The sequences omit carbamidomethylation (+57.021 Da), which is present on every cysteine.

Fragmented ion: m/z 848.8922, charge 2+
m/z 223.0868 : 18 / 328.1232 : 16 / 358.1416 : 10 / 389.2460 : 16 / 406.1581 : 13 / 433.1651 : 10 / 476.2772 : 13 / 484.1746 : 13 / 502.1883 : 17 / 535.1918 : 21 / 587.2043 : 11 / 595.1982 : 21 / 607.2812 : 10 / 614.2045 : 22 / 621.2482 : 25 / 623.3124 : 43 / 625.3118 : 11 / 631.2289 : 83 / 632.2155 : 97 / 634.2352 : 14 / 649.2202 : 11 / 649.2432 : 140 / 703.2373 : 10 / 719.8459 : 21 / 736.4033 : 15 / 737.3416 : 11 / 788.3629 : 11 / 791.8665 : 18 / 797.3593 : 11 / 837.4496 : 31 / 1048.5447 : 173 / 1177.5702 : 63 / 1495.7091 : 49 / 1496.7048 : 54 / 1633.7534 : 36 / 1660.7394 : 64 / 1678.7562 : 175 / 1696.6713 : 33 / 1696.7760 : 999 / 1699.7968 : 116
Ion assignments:
y3 +TIR	389.2460
y4 +S	476.2772
y5 +M[+15.9949]	623.3124
y6 +L	736.4033
y7 +T	837.4496
y9 +PN	1048.5447
y10 +E	1177.5702
y13²⁺ +SSS	719.8459
y14 +G	1495.7091
y15²⁺ +S	791.8665
b5	433.1651
b7 +SE	649.2432
b4-H2O	328.1232
b6-H2O	502.1883
b7-H2O	631.2289
b7-NH3	632.2155
a7	621.2482
prec	1696.7760
y14 iso1	1496.7048
Leading candidate: NSGSSSEPNTLM[+15.9949]STIR, 0.99
PTMs: oxidation on M12 | Error: -2.1 ppm | Share of listed intensity explained: 75% | Bonds covered: 11 of 15 | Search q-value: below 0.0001 | Observed mass: 1695.770 Da | Order not fixed by the main ion series: P8-N9, T14-R16

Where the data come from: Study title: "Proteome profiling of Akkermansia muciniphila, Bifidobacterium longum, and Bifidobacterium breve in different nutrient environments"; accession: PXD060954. The sample was taken from Akkermansia muciniphila ATCC BAA-835. Recorded for this sample: strain: ATCC BAA-835; treatment: monoculture; medium: BHI base medium; material: cell pellet; time: 24 h. The proteins had been digested by trypsin. Instrument used: timsTOF Pro.